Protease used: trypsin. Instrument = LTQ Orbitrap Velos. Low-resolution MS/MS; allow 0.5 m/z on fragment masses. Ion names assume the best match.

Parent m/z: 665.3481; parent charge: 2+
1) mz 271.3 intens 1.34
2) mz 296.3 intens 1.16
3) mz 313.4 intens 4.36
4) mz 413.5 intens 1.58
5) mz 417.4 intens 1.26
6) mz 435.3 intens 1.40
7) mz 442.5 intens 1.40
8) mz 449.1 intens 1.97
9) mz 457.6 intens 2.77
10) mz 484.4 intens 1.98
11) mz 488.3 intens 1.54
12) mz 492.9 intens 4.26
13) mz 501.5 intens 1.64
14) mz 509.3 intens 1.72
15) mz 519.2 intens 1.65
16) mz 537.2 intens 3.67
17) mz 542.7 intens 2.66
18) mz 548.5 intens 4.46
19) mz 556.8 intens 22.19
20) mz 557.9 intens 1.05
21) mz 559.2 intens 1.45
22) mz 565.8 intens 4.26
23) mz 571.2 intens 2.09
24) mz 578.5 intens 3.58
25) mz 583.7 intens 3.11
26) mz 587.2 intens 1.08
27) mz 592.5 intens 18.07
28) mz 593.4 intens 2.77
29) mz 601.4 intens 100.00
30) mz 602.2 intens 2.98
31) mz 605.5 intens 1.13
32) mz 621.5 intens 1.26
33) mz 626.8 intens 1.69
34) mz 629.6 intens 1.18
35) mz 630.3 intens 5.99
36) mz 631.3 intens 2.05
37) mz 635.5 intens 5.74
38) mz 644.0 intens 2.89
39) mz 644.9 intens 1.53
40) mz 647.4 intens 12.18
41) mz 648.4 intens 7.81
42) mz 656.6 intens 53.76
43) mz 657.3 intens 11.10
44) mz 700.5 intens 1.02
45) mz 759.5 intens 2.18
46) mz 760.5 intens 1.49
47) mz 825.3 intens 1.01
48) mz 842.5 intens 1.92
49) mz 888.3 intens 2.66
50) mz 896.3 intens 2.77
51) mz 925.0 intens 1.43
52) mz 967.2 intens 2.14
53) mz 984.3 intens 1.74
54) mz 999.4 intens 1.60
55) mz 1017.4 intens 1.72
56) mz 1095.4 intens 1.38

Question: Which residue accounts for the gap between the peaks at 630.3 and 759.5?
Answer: The residue matching the gap of 129.2 is glutamate (E), residue mass 129.0.

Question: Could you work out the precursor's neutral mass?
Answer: Applying (m/z − 1.00728) × 2 yields 1328.682 Da.

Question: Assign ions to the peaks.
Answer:
| m/z | ion |
|---|---|
| 630.3 | y7 |
| 759.5 | y8 +E |
| 888.3 | y9 +E |
| 313.4 | b2 +RR |
| 571.2 | b4 +EE |
| 556.8 | b10(2+) |
| 592.5 | b11(2+) +A |
| 896.3 | b8-NH3 |
| 656.6 | precursor-H2O(2+) |
| 657.3 | precursor-NH3(2+) |
| 631.3 | y7 isotope |

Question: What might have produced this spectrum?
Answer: RREEEAAAAQAK
Confidence: 99%
Lower-ranked matches: none found

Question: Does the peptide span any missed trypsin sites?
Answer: 2, namely after R1 and R2.

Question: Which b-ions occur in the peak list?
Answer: b2, b4, b10 and b11.